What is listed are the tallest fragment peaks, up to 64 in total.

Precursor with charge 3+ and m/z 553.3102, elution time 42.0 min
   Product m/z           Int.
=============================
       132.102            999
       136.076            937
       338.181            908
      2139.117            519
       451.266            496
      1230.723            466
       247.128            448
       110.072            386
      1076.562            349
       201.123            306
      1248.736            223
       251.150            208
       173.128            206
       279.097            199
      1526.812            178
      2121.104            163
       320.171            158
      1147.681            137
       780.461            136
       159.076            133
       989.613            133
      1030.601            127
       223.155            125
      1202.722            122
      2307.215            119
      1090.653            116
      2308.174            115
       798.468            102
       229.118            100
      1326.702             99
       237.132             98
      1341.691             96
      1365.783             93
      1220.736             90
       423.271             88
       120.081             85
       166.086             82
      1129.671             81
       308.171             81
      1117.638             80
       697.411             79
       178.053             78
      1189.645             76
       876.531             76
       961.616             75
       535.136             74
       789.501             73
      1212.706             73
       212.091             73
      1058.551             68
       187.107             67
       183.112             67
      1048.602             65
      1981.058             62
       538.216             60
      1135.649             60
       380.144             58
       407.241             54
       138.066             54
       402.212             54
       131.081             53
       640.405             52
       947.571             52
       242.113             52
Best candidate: SLHLPKLSITGTYDL
Estimated confidence: 0.99
Mods: none; Formula: C76H124N18O23; Mass error: +0.1 ppm; Source protein: Alpha-1-antitrypsin (SERPINA1, P01009); Location: 309-323; Taxon: Homo sapiens
Annotation: y1 at 132.102; y2 at 247.128; b2 at 201.123; b3 at 338.181; b4 at 451.266; b7 at 789.501; b8 at 876.531; b9 at 989.613; b10 at 1090.653; b11 at 1147.681; b12 at 1248.736; b14 at 1526.812; y2-H2O at 229.118; y11-H2O at 1189.645; b2-H2O at 183.112; b3-H2O at 320.171; b11-H2O at 1129.671; b12-H2O at 1230.723; a2 at 173.128; a4 at 423.271; a9 at 961.616; a12 at 1220.736; int. TG-CO at 131.081; int. TG at 159.076; int. LH-CO at 223.155; int. LH at 251.150; int. YD at 279.097; int. TYD at 380.144; int. PKLSIT at 640.405; imm. H at 110.072; imm. Y at 136.076

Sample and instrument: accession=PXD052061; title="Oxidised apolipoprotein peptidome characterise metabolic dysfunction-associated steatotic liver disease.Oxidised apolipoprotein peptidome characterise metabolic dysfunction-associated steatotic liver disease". Derived from Homo sapiens. Sample conditions: material: serum. Protease treatment was omitted before the peptides were measured. Instrument used: Q Exactive.